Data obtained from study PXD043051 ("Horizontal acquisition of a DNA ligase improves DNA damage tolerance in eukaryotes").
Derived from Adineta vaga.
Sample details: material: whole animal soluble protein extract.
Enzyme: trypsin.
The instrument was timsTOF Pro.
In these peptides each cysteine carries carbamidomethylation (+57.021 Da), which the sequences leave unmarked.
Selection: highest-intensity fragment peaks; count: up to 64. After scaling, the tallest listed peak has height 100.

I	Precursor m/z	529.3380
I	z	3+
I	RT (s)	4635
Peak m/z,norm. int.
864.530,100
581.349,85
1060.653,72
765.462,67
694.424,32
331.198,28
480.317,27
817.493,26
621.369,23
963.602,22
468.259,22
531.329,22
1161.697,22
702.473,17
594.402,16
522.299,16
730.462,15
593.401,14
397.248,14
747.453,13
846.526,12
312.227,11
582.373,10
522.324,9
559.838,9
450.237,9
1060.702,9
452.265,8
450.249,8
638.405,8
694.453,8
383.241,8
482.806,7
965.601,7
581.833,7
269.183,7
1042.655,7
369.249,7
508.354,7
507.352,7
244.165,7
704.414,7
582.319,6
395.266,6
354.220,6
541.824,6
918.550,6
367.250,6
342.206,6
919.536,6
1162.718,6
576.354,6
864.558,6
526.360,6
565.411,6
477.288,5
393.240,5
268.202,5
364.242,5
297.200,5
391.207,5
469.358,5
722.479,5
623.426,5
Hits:
1) VVVITPVIALLHSPK, probability 0.85
2) VVVITPIVALLHSPK, probability 0.05
Molecular formula: C76H132N18O18
Calculated monoisotopic mass: 1584.9967 Da
Precursor mass error: -2.9 ppm
Intensity explained: 29%
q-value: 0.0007
Protein: Nudix hydrolase domain-containing protein (BJG266_LOCUS1589, A0A813N2T4)
Order not fixed by the main ion series: V1-I8, P14-K15
Explained peaks, assuming the first:
244.17 → y2
312.23 → int VVI
331.20 → y3
383.24 → y7^2+
450.25 → y4-H2O
468.26 → y4
581.35 → y5
694.42 → y6
747.45 → y7-H2O
765.46 → y7